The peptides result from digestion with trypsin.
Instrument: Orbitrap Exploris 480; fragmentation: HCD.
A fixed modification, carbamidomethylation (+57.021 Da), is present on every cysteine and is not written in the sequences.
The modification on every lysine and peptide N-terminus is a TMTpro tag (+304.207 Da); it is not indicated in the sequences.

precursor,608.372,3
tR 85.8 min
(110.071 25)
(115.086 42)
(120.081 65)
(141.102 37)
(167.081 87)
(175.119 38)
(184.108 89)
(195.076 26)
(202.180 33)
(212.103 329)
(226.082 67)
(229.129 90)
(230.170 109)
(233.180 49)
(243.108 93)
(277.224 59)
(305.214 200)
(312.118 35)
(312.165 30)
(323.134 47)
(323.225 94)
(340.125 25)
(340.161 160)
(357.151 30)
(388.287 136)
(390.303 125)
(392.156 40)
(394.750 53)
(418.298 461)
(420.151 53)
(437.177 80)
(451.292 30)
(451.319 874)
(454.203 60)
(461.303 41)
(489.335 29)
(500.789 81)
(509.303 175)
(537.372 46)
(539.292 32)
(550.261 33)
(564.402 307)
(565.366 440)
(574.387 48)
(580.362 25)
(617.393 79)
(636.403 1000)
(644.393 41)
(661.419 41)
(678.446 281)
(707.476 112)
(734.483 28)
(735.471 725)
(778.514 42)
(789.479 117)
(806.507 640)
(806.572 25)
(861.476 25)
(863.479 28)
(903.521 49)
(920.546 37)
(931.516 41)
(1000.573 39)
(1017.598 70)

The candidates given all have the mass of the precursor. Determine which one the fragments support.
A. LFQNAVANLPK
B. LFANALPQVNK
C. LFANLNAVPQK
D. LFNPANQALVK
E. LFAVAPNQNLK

Candidate E, LFAVAPNQNLK. b and y ions matched: 3 for A, 4 for B, 4 for C, 3 for D and 11 for E.

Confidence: 99%
Fragment ions: b3 (636.40); y1 (451.32); b4 (735.47); b5 (806.51); b1 (418.30); b2 (565.37); internal PN (212.10); y2 (564.40); y3 (678.45); whole tag (305.21); y6^2 (509.30); internal PNQ (340.16); a1 (390.30); y4-NH3 (789.48); a4 (707.48); internal NQ (243.11); internal PN-CO (184.11); y6-NH3^2 (500.79); b7 (1017.60); Imm-F (120.08); internal PNQN (454.20); y5-NH3 (903.52); a2 (537.37); a5 (778.51); y3-NH3 (661.42); b7-NH3 (1000.57); y5 (920.55); internal NQN (357.15)